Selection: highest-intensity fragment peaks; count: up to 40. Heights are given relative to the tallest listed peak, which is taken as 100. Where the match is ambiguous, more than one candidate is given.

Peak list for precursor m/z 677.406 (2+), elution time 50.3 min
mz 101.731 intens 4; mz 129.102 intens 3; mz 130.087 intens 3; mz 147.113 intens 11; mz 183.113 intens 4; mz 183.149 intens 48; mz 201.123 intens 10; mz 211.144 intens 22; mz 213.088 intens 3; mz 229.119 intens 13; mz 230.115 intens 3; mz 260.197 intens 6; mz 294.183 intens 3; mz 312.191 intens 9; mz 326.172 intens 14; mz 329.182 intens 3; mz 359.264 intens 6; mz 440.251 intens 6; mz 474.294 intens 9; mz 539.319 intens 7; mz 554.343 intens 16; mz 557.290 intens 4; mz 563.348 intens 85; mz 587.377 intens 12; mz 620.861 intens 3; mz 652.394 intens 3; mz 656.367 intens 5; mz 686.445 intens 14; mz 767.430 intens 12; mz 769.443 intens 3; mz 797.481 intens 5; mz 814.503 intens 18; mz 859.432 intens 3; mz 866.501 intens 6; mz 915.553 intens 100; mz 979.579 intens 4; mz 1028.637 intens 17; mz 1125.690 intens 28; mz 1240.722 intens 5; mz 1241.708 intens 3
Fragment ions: 129.102 y1-18, 130.087 y1-17, 147.113 y1, 183.149 internal-PI-28, 201.123 a2, 211.144 internal-PI, 213.088 internal-DP, 229.119 b2, 230.115 internal-TQ, 260.197 y2, 294.183 internal-PIT-18, 312.191 internal-PIT, 326.172 b3, 329.182 internal-TQV, 359.264 y3, 440.251 internal-PITQ, 474.294 y4, 539.319 internal-PITQV, 554.343 y10-18(2+), 563.348 y10(2+), 587.377 y5, 620.861 y11(2+), 686.445 y6, 767.430 b7, 797.481 y7-17, 814.503 y7, 915.553 y8, 1028.637 y9, 1125.690 y10, 1240.722 y11
Candidate: IDPITQVLDVIK, probability 99%
Molecular formula: C62H108N14O19; Calculated mass: 1352.7915 Da; Bond coverage: 11 of 11; From protein: Pyruvate dehydrogenase E1 component subunit alpha (pdhA, F0REB7); Position in protein: 265-276; Protein's organism: Cellulophaga lytica; Order not shown by the fragments: none

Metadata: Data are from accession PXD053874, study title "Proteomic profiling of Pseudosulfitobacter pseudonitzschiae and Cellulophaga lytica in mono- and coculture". Species in the dataset: Cellulophaga lytica and Pseudosulfitobacter pseudonitzschiae. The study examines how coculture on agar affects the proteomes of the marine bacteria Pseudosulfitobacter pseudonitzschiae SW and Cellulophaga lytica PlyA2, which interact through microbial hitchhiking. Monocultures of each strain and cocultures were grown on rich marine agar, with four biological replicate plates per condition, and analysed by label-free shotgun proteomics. Experimental condition: material: cells from agar colonies; medium: RMAR agar (1.2% agar). Enzyme used for proteolysis: trypsin. The fragmentation method was HCD, and the measurements were made on Orbitrap Exploris 480.